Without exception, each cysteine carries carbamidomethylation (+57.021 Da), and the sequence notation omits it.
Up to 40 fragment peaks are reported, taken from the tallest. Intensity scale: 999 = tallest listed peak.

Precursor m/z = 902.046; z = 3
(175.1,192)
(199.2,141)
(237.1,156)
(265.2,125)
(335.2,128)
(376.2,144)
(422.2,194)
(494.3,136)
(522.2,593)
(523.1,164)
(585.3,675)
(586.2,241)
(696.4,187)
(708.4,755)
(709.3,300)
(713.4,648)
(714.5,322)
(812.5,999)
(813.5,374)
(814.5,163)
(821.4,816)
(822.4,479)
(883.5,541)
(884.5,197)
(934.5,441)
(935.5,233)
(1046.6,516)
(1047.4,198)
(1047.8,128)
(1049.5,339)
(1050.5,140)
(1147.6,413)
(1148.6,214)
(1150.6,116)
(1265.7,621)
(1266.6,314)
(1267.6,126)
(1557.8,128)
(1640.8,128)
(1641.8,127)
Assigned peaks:
175.1	y1 +R
335.2	y2 +C
422.2	y3 +S
585.3	y4 +Y
713.4	y5 +Q
812.5	y6 +V
883.5	y7 +A
1046.6	y8 +Y
1147.6	y9 +T
522.2	b5
708.4	b6 +W
821.4	b7 +I
934.5	b8 +I
1049.5	b9 +D
1150.6	b10 +T
1557.8	b13 +DYE
696.4	y5-NH3
1640.8	b14-H2O
494.3	a5
1265.7	b21 2+ or b11
523.1	b5 isotope
586.2	y4 isotope
709.3	b6 isotope
714.5	y5 isotope
813.5	y6 isotope
822.4	b7 isotope
884.5	y7 isotope
935.5	b8 isotope
1047.4	y8 isotope
1050.5	b9 isotope
1148.6	y9 isotope
1641.8	b14-H2O isotope
Match: GN[Ammonia-loss]DDHWIIDTDYETYAVQYSCR [0.70]

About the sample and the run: Proteolytic enzyme: trypsin. The fragmentation method was HCD. Fragment m/z values are accurate only to about 0.5.